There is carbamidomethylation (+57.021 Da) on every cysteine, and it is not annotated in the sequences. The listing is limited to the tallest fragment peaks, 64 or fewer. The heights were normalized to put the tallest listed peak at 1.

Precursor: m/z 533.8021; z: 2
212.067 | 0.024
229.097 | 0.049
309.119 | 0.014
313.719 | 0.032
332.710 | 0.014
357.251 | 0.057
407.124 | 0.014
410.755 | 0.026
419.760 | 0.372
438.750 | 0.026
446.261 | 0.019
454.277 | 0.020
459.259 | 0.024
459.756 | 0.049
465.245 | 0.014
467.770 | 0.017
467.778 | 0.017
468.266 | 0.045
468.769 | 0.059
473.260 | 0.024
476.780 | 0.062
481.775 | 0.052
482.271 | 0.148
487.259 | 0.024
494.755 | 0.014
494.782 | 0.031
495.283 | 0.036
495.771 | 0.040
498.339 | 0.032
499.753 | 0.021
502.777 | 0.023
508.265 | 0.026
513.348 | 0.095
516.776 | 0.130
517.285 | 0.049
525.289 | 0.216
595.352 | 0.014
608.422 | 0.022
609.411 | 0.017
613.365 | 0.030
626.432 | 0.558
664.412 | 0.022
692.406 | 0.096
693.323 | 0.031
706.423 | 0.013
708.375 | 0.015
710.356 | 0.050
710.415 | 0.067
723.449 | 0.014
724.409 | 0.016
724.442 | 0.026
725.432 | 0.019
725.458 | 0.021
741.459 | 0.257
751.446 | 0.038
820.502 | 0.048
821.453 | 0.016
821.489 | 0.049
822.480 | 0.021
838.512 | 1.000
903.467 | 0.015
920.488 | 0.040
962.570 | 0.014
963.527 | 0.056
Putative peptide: NNPDLRPIK
Posterior probability: 99%
Chemical formula: C46H79N15O14
Calculated mass: 1065.5931 Da
Precursor error: -3.2 ppm
Share of listed intensity explained: 73%
Backbone bonds with an ion: 7 of 8
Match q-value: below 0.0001
Measured neutral mass: 1065.590 Da
Residues the ladder does not order: P7-I8
Marked peaks: 357.251 = y3 | 513.348 = y4 | 626.432 = y5 | 313.719 = y5²⁺ | 741.459 = y6 | 838.512 = y7 | 419.760 = y7²⁺ | 476.780 = y8²⁺ | 710.356 = b6 | 920.488 = b8 | 609.411 = y5-NH3 | 723.449 = y6-H2O | 820.502 = y7-H2O | 821.489 = y7-NH3 | 410.755 = y7-H2O²⁺ | 467.778 = y8-H2O²⁺ | 468.266 = y8-NH3²⁺ | 212.067 = b2-NH3 | 309.119 = b3-NH3 | 693.323 = b6-NH3 | 903.467 = b8-NH3 | 525.289 = precursor-NH3²⁺ | 482.271 = int. PDLR | 692.406 = int. PDLRPI

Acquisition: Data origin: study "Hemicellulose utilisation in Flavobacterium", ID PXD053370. The origin of the sample is Flavobacterium sp. F52. Conditions of this sample: strain: DSM2064 (UW101); material: whole cells; medium: minimal A medium with xyloglucan. Proteins were digested with trypsin. For these measurements the instrument was Orbitrap Fusion.